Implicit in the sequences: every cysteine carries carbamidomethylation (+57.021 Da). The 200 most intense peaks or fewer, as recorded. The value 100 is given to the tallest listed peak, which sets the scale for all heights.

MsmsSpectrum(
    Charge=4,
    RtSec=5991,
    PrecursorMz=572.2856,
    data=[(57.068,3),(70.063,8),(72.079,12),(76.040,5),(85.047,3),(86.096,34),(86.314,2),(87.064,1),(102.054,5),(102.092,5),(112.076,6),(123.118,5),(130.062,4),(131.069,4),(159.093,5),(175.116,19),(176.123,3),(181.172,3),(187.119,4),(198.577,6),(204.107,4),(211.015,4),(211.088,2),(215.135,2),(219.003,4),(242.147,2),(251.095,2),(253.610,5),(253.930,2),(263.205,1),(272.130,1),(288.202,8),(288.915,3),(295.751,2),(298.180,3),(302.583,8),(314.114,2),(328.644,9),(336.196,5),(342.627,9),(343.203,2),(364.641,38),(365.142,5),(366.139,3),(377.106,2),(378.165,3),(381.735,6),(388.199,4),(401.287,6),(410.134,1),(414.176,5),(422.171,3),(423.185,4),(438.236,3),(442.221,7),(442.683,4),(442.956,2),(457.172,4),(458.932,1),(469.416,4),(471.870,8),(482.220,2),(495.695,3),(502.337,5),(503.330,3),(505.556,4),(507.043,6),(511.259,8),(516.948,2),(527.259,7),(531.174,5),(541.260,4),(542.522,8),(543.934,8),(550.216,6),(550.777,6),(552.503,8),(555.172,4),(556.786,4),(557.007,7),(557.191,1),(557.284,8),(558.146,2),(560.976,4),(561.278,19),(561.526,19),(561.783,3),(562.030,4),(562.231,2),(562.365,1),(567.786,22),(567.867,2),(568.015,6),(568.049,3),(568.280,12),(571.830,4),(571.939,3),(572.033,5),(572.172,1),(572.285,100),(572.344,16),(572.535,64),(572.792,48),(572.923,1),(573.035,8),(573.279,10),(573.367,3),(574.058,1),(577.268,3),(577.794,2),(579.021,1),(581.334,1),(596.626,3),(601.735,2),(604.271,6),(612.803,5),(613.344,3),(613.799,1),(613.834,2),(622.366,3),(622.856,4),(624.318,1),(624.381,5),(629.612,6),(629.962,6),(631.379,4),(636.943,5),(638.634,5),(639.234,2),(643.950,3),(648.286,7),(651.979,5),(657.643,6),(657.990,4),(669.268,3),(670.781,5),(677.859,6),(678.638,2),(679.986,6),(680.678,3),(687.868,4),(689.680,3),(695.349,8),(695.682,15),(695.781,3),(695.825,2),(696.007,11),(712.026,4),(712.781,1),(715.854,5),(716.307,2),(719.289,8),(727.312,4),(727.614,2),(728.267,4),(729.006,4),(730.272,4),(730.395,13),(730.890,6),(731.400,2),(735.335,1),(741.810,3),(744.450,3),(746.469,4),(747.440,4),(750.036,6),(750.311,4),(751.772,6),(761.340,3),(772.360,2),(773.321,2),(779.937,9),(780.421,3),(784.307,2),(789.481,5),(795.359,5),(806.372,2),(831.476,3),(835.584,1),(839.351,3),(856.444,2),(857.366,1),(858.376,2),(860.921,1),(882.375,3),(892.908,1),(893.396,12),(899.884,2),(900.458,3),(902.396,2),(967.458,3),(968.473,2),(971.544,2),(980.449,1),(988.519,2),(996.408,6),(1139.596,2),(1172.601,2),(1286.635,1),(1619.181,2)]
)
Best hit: TTIGTTDVSEVRDELETLIR plus a calcium ion in place of two protons (+37.947 Da), site not determined (prob. 0.90)
Protein: SpoOM family protein (HFX_5285, I3RA56)
Protein's organism: Haloferax mediterranei
Ion assignments: 175.116: y(1); 288.202: y(2); 401.287: y(3); 502.337: y(4); 631.379: y(5); 744.450: y(6); 988.519: y(8); 622.366: y(10)++; 730.395: y(12)++; 779.937: y(13)++; 638.634: y(16)+++; 657.643: y(17)+++; 695.349: y(18)+++; 728.267: b(7); 892.908: b(16)++; 613.344: y(10)-H2O++; 613.834: y(10)-NH3++; 677.859: y(11)-H2O++; 298.180: b(3)-H2O; 557.284: b(6)-H2O; 567.786: parent-H2O++++; 572.285: parent++++; 72.079: immonium V; 86.096: immonium L/I; 102.054: immonium E; 572.535: parent++++ M+1; 695.682: y(18)+++ M+1

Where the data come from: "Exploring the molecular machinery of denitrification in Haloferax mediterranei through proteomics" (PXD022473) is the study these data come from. The sample comes from Haloferax mediterranei ATCC 33500. Conditions of this sample: strain: R-4 (ATCC 33500); material: membrane fraction (detergent micelles); genotype: wild type; treatment: anaerobic with 50 mM nitrate (denitrifying); time: 6 days anaerobic incubation; medium: 20% salt water with 0.5% yeast extract; extract: Triton X-100 solubilised membrane proteins; method: reversed-phase peptide LC, positive ESI QTOF, Auto MS/MS. Digestion protease: trypsin. Fragmentation used: CID.